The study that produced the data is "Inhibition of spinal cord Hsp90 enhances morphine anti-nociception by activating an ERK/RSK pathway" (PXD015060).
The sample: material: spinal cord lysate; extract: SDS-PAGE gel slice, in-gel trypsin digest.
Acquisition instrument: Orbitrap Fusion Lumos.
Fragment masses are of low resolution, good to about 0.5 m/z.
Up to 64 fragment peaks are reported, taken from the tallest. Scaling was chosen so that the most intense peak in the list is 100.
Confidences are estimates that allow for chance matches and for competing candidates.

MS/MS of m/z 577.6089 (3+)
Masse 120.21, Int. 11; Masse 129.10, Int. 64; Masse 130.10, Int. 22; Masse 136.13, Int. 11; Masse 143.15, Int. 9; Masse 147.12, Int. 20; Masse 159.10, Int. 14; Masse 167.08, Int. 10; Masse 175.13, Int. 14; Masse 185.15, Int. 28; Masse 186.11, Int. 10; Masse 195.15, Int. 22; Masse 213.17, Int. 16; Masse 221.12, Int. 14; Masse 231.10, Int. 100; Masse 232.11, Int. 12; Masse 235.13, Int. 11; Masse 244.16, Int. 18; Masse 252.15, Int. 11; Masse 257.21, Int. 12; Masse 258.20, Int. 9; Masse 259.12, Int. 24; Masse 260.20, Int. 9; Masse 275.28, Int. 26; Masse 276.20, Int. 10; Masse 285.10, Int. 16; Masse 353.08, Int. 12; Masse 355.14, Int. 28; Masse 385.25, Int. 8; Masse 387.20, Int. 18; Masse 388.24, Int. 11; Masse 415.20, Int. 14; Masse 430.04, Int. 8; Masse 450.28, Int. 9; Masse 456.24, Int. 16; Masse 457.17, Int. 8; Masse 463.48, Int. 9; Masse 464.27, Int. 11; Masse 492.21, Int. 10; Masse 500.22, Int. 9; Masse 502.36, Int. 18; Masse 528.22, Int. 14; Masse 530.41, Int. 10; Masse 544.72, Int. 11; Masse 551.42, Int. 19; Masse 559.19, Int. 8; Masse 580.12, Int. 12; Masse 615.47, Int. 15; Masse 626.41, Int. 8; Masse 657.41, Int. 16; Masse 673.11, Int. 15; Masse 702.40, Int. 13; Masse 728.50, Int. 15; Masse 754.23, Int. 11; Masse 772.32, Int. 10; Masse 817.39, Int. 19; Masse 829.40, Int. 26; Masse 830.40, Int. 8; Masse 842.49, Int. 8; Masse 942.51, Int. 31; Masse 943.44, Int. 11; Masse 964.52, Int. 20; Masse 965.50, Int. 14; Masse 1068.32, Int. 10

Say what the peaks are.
{"immonium F": 120.21, "y1-18": 129.10, "y1": 147.12, "a2": 231.10, "y2-18": 257.21, "b2": 259.12, "y2": 275.28, "b3": 387.20, "y4": 502.36, "y9^2+": 551.42, "y10^2+": 580.12, "y11^2+ or b11^2+": 615.47, "y12^2+": 673.11, "y6": 702.40, "y7": 817.39, "y8": 964.52, "y8 isotope": 965.50}

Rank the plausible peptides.
(-nh3)-QFQDAGHFDAENIKK (99%)